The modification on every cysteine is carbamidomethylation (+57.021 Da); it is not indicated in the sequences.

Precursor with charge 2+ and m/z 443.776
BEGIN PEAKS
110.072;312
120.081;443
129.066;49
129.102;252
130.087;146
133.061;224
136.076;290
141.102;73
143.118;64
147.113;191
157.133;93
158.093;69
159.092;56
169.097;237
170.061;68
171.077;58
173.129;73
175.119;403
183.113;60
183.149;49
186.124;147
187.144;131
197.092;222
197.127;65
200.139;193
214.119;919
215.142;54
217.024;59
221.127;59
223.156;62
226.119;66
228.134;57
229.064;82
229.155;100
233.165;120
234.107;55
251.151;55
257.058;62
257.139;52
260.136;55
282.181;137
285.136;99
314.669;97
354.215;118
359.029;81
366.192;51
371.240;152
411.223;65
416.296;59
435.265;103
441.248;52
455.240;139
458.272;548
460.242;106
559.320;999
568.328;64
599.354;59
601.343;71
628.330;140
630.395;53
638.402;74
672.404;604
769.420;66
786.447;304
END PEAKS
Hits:
* TIRVIER | low
Observed mass: 885.537 Da
Annotation:
  672.40 y5
  175.12 y1
  371.24 b3
  187.14 a2
  354.22 b3-NH3
  435.27 p-NH3++
  158.09 y1-NH3
  197.13 b2-H2O
  215.14 b2

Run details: The sample was sourced from Homo sapiens. Experimental condition: material: brain tissue; clinical group: control. The proteins underwent trypsin digestion. The instrument in this experiment was Q Exactive HF; ions were fragmented by HCD.